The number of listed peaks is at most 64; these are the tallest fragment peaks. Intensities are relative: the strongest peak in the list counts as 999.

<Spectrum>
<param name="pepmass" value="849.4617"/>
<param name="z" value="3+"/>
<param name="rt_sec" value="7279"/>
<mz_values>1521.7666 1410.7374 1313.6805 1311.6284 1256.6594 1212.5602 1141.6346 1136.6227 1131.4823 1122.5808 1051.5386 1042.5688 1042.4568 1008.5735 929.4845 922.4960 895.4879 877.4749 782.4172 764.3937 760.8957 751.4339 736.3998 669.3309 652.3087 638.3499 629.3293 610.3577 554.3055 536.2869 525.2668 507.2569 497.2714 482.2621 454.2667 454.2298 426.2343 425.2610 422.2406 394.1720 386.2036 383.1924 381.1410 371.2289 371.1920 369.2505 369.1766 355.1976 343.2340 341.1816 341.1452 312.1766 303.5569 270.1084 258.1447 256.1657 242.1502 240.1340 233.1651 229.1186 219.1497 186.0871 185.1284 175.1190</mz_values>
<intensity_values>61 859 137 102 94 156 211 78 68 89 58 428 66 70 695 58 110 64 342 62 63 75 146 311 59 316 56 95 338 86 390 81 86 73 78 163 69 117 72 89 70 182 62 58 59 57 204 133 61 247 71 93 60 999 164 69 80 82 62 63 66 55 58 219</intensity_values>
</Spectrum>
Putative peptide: PGDLAAILSGLQPGDVLFIDEIHR (0.99)
Molecular formula: C115H184N30O35; Monoisotopic mass: 2545.3540 Da; Error: +3.6 ppm; Matched intensity: 82%; Cleavages seen: 20 of 23; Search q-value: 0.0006; Source protein: Holliday junction branch migration complex subunit RuvB (ruvB, P66757); Protein's organism: Staphylococcus aureus; Residues the ladder does not order: P1-D3, S9-G10
Annotation: 175.1190 (y1), 312.1766 (y2), 425.2610 (y3), 554.3055 (y4), 669.3309 (y5), 782.4172 (y6), 929.4845 (y7), 1042.5688 (y8), 1141.6346 (y9), 1256.6594 (y10), 1313.6805 (y11), 1410.7374 (y12), 270.1084 (b3), 383.1924 (b4), 454.2298 (b5), 525.2668 (b6), 638.3499 (b7), 751.4339 (b8), 895.4879 (b10), 1008.5735 (b11), 1136.6227 (b12), 652.3087 (y5-NH3), 1521.7666 (y13-NH3), 760.8957 (y13-H2O^2), 507.2569 (b6-H2O), 877.4749 (b10-H2O), 355.1976 (a4), 426.2343 (a5), 497.2714 (a6), 610.3577 (a7), 185.1284 (int LA), 229.1186 (int DL), 240.1340 (int LSG-H2O), 242.1502 (int LQ), 256.1657 (int LAA), 258.1447 (int LSG), 369.1766 (int PGDV), 369.2505 (int LAAI), 371.1920 (int DLAA), 371.2289 (int ILSG), 386.2036 (int SGLQ), 482.2621 (int PGDVL), 629.3293 (int PGDVLF)

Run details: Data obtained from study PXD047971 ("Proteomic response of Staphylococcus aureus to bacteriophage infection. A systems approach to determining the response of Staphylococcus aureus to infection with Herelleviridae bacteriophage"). Sample organism: Staphylococcus aureus. Sample conditions: strain: SA191REV (sequence type 239); material: cells; medium: LB. Proteins were digested with trypsin. Data were collected on Q Exactive HF.